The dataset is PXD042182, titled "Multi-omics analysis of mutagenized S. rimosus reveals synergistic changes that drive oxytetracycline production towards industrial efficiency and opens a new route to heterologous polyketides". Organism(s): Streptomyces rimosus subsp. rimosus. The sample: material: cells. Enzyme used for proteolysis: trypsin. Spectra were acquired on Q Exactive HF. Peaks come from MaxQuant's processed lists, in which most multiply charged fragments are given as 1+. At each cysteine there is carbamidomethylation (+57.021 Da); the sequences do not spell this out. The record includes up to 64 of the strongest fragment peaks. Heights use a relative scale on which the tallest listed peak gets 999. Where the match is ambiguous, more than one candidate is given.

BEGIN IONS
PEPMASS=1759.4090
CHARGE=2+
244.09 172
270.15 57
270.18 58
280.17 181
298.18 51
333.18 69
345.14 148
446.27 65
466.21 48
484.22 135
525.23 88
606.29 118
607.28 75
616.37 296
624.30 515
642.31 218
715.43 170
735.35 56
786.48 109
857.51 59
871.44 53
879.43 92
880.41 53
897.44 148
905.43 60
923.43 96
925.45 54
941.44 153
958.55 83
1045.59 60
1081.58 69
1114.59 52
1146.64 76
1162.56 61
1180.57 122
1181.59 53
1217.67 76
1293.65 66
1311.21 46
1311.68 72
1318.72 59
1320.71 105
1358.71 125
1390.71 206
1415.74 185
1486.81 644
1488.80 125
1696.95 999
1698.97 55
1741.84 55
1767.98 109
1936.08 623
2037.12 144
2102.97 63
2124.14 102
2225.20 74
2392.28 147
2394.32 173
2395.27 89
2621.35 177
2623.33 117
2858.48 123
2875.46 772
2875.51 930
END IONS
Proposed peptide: NETPTVPGTPMPATSTPAAPLPATATSTAAVGLLADK (99%)
Modifications: none
Formula: C153H253N39O53S
Monoisotopic mass: 3516.8022 Da
Error: +0.4 ppm
Explained intensity: 58%
Bonds covered: 22 of 36
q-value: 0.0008
Protein's organism: Streptomyces rimosus
Residues whose order the peaks leave open: N1-E2, P4-V6, P7-T9, P10-A13, P17-A18, P20-L21, P22-A23, G32-L33, A35-K37
Fragment ions: 333.18: y3 | 446.27: y4 | 616.37: y6 | 715.43: y7 | 786.48: y8 | 857.51: y9 | 958.55: y10 | 1045.59: y11 | 1146.64: y12 | 1217.67: y13 | 1318.72: y14 | 1486.81: y16 | 1696.95: y18 | 1767.98: y19 | 1936.08: y21 | 2037.12: y22 | 2124.14: y23 | 2225.20: y24 | 2621.35: y28 | 1311.21: y28 2+ | 244.09: b2 | 345.14: b3 | 642.31: b6 | 897.44: b9 | 2858.48: y31-H2O | 525.23: b5-H2O | 624.30: b6-H2O | 879.43: b9-H2O | 880.41: b9-NH3 | 270.15: internal PAT | 270.18: internal VGL | 280.17: internal PTV-H2O | 298.18: internal PTV | 484.22: internal PGTPM